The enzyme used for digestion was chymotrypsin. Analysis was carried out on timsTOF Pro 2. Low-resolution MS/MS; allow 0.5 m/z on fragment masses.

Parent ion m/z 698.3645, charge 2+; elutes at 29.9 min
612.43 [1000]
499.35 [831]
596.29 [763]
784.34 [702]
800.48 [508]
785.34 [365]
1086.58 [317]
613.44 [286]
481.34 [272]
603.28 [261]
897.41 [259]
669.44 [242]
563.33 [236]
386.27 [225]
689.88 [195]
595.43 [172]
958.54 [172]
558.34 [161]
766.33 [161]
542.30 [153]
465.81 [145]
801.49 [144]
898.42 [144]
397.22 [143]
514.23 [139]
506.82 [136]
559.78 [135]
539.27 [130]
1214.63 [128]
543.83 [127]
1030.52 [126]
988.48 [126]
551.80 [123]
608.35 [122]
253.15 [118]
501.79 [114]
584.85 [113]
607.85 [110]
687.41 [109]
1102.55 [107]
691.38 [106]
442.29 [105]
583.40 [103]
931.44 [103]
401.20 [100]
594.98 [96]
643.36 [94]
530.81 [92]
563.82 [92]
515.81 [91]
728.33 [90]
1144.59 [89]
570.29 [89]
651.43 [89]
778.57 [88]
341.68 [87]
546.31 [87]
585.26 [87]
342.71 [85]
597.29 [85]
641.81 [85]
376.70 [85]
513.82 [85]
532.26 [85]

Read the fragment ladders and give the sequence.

The precursor at m/z 698.3645, charge 2+, has a neutral mass of 1394.714 Da.

Here is the y series, read from the C-terminus and starting from water plus a proton (19.018):
y2 253.15: +234.13 = tentatively A + Y, or F + S, or H + P, or M(+15.99) + S, order unknown
y? 539.27: +286.12 = a stretch that the mass alone does not identify
y? 596.29: +57.02 = G
y? 784.34: +188.05 = tentatively G + M, or S + T, order unknown
y? 897.41: +113.07 = L/I
From the last y ion to the intact peptide (MH+): 498.31 = a stretch that the mass alone does not identify

The b ions, taken from the N-terminus, build up from a proton (1.007):
b? 386.27: +385.26 = a stretch that the mass alone does not identify
b? 499.35: +113.08 = L/I
b? 612.43: +113.08 = L/I
b? 669.44: +57.01 = G
b? 800.48: +131.04 = M
b? 958.54: +158.06 = tentatively A + S, or G + T, order unknown
b? 1086.58: +128.04 = tentatively K/Q, or A + G, order unknown
b? 1214.63: +128.05 = tentatively K/Q, or A + G, order unknown
Remainder from the last b ion to MH+ minus water: 163.08 = Y

The complement of y 539.27 lies 101.08 from b 958.54: T
The complement of y 253.15 lies 57.00 from b 1086.58: G
The complement of y 253.15 lies 71.05 from b 1214.63: A

That gives {385.26}LLGMGT{128.04}GAY; these steps do not settle the rest. Each L may be isoleucine.

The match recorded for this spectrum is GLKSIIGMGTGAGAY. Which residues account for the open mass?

Gap 385.26 -> GLKS (385.233)
Gap 128.04 -> GA (128.059)
Whole peptide: calculated 1394.723 Da, measured 1394.714.

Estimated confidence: confident
Fragment assignments:
| m/z | ion |
|---|---|
| 253.15 | y2 |
| 386.27 | b4 |
| 481.34 | b5-H2O |
| 499.35 | b5 |
| 539.27 | y6 |
| 595.43 | b6-NH3 |
| 596.29 | y7 |
| 597.29 | y7 M+1 |
| 612.43 | b6 |
| 651.43 | b7-H2O |
| 669.44 | b7 |
| 766.33 | y9-H2O |
| 784.34 | y9 |
| 785.34 | y9 M+1 |
| 800.48 | b8 |
| 801.49 | b8 M+1 |
| 897.41 | y10 |
| 898.42 | y10 M+1 |
| 958.54 | b10 |
| 1086.58 | b12 |
| 1214.63 | b14 |